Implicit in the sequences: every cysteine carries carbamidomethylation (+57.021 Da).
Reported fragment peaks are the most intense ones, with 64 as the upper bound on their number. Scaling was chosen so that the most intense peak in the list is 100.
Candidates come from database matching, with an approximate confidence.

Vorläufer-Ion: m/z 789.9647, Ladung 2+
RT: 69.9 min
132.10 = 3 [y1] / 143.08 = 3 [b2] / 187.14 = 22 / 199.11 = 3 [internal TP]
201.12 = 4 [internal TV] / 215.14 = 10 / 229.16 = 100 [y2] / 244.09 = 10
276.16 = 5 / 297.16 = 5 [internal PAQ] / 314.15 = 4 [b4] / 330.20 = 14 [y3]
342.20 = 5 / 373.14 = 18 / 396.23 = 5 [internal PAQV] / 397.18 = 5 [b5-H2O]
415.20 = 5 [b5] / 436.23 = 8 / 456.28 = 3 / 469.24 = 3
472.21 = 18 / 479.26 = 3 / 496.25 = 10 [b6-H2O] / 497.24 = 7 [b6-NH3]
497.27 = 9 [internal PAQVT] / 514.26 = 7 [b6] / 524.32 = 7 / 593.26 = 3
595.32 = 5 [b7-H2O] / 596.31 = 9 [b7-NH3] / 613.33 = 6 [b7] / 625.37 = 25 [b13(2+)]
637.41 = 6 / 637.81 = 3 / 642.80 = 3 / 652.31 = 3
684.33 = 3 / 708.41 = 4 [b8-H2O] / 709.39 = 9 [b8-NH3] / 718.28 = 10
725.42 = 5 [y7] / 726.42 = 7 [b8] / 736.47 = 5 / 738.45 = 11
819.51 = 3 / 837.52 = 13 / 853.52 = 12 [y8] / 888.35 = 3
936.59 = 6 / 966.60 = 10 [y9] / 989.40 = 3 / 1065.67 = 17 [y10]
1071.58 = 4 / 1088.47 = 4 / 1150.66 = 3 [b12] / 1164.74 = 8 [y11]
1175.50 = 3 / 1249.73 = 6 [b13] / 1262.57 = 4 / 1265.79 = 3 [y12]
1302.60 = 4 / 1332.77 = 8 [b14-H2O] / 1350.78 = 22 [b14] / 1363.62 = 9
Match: AAGNTVVIKPAQVTPL
Assignment confidence: very strong
Formula: C71H123N19O21; Monoisotopic mass: 1577.9141 Da; Precursor error: +0.5 ppm; Backbone bonds with an ion: 11 of 15; From protein: Cytosolic 10-formyltetrahydrofolate dehydrogenase (ALDH1L1, O75891); Taxon: Homo sapiens

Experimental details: Organism of origin: Homo sapiens. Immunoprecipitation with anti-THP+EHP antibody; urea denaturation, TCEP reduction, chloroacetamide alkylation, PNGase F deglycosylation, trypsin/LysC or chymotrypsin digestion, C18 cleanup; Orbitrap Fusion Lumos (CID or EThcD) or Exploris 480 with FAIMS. Sample details: method: Orbitrap Fusion Lumos, chymotrypsin digest, EThcD. Enzymatic digestion was performed using chymotrypsin. Note that fragmentation was by HCD.